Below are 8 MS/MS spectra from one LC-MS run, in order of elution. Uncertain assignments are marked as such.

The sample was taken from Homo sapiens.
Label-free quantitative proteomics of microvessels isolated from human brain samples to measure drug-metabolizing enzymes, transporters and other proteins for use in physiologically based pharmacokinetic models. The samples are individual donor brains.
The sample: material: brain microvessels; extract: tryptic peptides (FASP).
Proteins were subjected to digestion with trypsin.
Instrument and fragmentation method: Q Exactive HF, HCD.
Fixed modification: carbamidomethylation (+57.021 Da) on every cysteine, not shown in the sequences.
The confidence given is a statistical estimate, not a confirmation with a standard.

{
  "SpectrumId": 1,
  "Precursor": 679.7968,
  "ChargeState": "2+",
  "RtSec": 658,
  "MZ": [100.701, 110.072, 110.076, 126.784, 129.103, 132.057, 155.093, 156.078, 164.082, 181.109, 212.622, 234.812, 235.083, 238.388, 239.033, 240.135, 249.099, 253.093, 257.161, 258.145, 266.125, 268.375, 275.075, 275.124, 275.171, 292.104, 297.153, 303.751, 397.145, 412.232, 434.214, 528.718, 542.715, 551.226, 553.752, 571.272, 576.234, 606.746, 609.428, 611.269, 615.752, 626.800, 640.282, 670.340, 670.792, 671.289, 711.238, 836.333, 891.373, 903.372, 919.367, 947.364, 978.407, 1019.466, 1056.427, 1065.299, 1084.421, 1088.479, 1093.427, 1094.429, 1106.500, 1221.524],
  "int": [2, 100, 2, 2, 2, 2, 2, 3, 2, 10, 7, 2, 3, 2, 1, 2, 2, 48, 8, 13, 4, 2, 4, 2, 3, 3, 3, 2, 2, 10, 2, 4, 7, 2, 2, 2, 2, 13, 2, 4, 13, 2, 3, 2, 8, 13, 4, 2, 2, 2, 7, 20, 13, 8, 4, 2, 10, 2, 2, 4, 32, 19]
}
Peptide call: HDSGYEVHHQK, carrying a sodium ion in place of a proton (+21.982 Da) at an undetermined site (0.90)
Peak assignments:
110.072 H immonium
129.103 y1-H2O
235.083 b2-H2O
253.093 b2
257.161 y2-H2O
258.145 y2-NH3
266.125 internal HQ
275.124 internal HH
275.171 y2
397.145 b4
412.232 y3
542.715 b9++
551.226 internal YE[Cation:Na]VH
553.752 y9++
606.746 b10++
611.269 y10++
670.792 prec-H2O++
671.289 prec-NH3++
711.238 b6
919.367 a8
947.364 b8
1019.466 y8
1056.427 a9
1084.421 b9
1088.479 y9-H2O
1106.500 y9
1221.524 y10

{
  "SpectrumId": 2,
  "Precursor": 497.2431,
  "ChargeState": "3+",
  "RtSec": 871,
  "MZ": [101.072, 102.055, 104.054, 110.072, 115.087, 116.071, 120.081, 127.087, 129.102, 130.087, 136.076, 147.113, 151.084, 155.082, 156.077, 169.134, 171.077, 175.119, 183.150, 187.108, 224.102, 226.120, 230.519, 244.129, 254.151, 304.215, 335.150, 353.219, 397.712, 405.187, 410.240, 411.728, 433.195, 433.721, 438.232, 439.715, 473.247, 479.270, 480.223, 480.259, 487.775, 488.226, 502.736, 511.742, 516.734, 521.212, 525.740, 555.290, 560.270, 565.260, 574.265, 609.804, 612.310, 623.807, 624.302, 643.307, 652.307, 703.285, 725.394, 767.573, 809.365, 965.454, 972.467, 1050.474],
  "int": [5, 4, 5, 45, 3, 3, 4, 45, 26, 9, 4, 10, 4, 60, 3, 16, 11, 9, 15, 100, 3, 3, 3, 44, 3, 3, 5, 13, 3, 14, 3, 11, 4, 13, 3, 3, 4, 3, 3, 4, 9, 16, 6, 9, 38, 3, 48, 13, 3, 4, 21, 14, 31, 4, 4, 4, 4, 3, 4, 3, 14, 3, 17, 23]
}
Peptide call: HGNRGETGPSGPVGPA (0.75)
Peak assignments:
102.055 E immonium
110.072 H immonium
127.087 internal GP-CO
155.082 internal GP
187.108 y2
226.120 y3-H2O
244.129 y3
254.151 internal GPV
405.187 b8++
438.232 internal PSGPV
488.226 b10-H2O++
516.734 b11-H2O++
525.740 b11++
565.260 b12-H2O++
574.265 b12++
623.807 b13++
643.307 b14-H2O++
652.307 b14++
809.365 b8
1050.474 b11

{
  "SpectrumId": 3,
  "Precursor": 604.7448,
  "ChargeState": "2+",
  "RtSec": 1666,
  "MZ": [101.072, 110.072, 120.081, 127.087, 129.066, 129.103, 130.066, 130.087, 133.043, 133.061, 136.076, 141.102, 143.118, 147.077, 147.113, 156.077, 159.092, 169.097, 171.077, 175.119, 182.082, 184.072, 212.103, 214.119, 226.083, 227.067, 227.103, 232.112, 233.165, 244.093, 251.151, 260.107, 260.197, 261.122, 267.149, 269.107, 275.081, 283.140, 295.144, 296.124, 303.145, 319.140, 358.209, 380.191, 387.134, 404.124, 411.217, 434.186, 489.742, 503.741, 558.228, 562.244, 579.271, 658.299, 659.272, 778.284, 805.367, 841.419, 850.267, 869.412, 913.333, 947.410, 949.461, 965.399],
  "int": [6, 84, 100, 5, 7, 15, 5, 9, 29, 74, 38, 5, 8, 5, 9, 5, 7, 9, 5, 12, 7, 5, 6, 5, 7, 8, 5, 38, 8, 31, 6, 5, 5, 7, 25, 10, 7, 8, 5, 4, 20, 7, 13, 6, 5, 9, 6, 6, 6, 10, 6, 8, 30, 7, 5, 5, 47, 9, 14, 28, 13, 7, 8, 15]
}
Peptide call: DQCPEPCRF (0.50)
Peak assignments:
101.072 Q immonium
120.081 F immonium
133.043 C(cam) immonium
226.083 b2-H2O
227.067 b2-NH3
244.093 b2
387.134 internal CPE
404.124 b3
562.244 y4-NH3
579.271 y4
805.367 y6
965.399 y7

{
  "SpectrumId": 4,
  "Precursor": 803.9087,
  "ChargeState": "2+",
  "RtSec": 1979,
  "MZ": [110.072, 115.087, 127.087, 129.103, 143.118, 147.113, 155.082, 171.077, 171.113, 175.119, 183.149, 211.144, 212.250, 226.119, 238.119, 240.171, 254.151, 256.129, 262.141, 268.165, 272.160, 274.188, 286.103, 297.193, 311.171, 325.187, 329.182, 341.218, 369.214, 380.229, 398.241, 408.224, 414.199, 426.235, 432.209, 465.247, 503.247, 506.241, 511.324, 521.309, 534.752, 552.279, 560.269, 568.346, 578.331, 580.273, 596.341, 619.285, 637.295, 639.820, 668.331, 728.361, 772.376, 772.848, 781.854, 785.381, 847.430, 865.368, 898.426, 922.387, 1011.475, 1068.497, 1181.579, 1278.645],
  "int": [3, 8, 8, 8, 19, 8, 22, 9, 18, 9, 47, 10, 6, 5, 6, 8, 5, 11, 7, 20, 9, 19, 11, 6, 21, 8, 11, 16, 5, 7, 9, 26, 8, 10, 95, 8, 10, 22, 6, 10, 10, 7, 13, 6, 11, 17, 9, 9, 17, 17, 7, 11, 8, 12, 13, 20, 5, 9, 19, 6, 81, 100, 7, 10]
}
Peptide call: GLTGPIGP[Oxidation]P[Oxidation]GPAGAP[Oxidation]GDK (0.75)
Peak assignments:
127.087 internal GP-CO
129.103 y1-H2O
143.118 a2
147.113 y1
155.082 internal GP
171.077 internal GP[Oxidation]
171.113 b2
183.149 internal PI-CO
211.144 internal PI
226.119 internal GPA
238.119 internal TGP-H2O
254.151 b3-H2O
256.129 internal TGP
262.141 y2
268.165 internal GPI
272.160 b3
286.103 internal P[Oxidation]GD
311.171 b4-H2O
325.187 internal GPIG
329.182 b4
369.214 internal LTGP
398.241 a5
408.224 b5-H2O
414.199 y4-H2O
426.235 b5
432.209 y4
503.247 y5
506.241 y11++
521.309 b6-H2O
534.752 y12++
560.269 y6
568.346 a7
578.331 b7-H2O
596.341 b7
639.820 y14++
668.331 y15++
728.361 y8
785.381 y9
898.426 y10
1011.475 y11
1068.497 y12
1181.579 y13
1278.645 y14

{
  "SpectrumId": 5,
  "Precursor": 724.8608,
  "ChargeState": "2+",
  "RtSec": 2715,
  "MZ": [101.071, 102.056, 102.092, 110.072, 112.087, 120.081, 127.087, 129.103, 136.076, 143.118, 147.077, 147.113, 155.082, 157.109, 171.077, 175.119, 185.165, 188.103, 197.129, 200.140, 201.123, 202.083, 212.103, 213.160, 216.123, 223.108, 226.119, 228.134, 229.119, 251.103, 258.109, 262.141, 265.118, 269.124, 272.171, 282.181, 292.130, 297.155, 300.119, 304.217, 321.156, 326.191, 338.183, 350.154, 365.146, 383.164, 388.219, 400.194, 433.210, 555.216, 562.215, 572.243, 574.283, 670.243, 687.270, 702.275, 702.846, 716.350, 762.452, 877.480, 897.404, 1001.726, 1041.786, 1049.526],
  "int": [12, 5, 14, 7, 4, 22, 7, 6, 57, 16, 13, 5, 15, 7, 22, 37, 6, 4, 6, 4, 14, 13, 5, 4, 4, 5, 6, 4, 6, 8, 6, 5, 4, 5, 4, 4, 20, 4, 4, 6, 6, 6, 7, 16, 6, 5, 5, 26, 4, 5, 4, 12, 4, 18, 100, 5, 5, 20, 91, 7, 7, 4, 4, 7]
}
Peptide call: RQN[Deamidated]GDDPLLTYR (0.60); or RQ[Deamidated]NGDDPLLTYR (0.40)
The peaks do not settle the modification site.
Peak assignments for the leading candidate:
101.071 Q immonium
112.087 R-NH3 immonium
136.076 Y immonium
157.109 y1-H2O
175.119 y1
265.118 internal TY
321.156 y2-NH3
338.183 y2
383.164 b3-NH3
400.194 b3
555.216 b5-NH3
572.243 b5
670.243 b6-NH3
687.270 b6
716.350 prec-NH3++
762.452 y6
877.480 y7
897.404 b8
1049.526 y9

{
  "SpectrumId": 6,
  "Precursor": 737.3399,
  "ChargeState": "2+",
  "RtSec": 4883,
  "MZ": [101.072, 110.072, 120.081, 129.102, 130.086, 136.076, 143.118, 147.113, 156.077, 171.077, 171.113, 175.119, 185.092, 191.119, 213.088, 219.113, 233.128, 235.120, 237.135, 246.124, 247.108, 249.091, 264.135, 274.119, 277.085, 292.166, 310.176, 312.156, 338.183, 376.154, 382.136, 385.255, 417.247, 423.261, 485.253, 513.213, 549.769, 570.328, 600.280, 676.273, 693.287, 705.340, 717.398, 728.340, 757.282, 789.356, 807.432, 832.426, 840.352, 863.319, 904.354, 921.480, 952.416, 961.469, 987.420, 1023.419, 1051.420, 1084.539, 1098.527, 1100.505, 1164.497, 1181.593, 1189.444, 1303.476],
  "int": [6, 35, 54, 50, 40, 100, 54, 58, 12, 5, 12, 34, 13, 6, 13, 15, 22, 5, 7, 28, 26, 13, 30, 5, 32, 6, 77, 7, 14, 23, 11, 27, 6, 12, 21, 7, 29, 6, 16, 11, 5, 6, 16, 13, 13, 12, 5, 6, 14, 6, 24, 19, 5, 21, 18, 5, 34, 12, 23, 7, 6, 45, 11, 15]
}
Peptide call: M[Oxidation]EVHEDFFLYK (0.99)
Peak assignments:
110.072 H immonium
120.081 F immonium
129.102 y1-H2O
130.086 y1-NH3
136.076 Y immonium
147.113 y1
213.088 b2-CH4SO
237.135 internal VH
249.091 a2
277.085 b2
292.166 y2-H2O
310.176 y2
312.156 b3-CH4SO
376.154 b3
382.136 internal HED
423.261 y3
513.213 b4
549.769 y8++
570.328 y4
693.287 b6-CH4SO
705.340 prec-CH4SO++
717.398 y5
728.340 prec-H2O++
757.282 b6
832.426 y6
840.352 b7-CH4SO
904.354 b7
961.469 y7
987.420 b8-CH4SO
1023.419 a8
1051.420 b8
1098.527 y8
1100.505 b9-CH4SO
1164.497 b9

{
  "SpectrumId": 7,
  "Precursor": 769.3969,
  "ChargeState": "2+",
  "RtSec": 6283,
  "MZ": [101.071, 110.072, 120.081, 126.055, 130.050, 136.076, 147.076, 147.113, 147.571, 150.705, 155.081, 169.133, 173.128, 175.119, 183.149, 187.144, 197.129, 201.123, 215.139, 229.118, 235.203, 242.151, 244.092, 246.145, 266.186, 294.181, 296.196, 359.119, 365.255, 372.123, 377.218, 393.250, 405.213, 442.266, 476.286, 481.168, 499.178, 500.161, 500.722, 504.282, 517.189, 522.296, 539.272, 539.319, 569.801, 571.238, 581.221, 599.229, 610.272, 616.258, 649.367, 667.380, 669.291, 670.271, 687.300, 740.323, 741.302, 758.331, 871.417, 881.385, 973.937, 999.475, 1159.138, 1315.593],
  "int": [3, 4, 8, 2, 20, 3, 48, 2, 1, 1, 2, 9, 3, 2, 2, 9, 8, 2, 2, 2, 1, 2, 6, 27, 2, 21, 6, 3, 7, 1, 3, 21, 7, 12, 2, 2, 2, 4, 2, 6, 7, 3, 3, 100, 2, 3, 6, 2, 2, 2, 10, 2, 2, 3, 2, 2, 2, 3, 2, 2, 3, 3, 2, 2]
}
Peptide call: GTDNEVAALQPPVVQ (0.99)
Peak assignments:
101.071 Q immonium
130.050 y1-NH3
147.076 y1
169.133 internal PV-CO
197.129 internal PV
229.118 y2-NH3
242.151 internal LQ
244.092 internal NE
246.145 y2
294.181 internal PPV
296.196 internal PVV
359.119 internal DNE
393.250 internal PPVV
442.266 y4
499.178 b5-H2O
500.161 b5-NH3
517.189 b5
522.296 y5-NH3
539.319 y5
599.229 b6-NH3
616.258 b6
667.380 y6
670.271 b7-NH3
687.300 b7
740.323 b8-H2O
741.302 b8-NH3
758.331 b8
871.417 b9
999.475 b10

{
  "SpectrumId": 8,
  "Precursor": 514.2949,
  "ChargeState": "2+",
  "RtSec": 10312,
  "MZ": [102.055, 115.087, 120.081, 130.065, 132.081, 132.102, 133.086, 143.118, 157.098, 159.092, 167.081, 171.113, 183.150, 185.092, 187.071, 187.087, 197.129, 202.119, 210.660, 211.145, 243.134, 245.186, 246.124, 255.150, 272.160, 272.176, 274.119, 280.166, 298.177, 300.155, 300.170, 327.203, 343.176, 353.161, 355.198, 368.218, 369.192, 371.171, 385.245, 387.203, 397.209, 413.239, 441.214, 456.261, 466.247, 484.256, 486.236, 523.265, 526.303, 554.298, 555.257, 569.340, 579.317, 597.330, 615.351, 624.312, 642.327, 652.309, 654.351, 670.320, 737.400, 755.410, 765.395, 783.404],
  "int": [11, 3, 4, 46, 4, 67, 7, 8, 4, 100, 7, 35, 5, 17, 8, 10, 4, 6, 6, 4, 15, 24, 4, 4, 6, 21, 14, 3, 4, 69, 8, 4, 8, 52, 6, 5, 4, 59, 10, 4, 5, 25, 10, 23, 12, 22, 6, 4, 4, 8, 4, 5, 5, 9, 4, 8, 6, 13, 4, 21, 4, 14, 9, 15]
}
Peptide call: LGELPSWIL (0.99)
Peak assignments:
102.055 E immonium
132.102 y1
143.118 a2
157.098 internal PS-CO
159.092 W immonium
167.081 internal PS-H2O
171.113 b2
183.150 internal LP-CO
185.092 internal PS
187.071 internal GE
211.145 internal LP
243.134 internal EL
245.186 y2
246.124 internal SW-CO
272.160 a3
272.176 internal WI-CO
274.119 internal SW
280.166 internal LPS-H2O
298.177 internal LPS
300.155 b3
300.170 internal WI
353.161 internal PSW-H2O
369.192 internal SWI-H2O
371.171 internal PSW
385.245 a4
387.203 internal SWI
397.209 internal GELP
413.239 b4
484.256 internal LPSW
579.317 b6-H2O
597.330 b6
615.351 y5
755.410 a7
765.395 b7-H2O
783.404 b7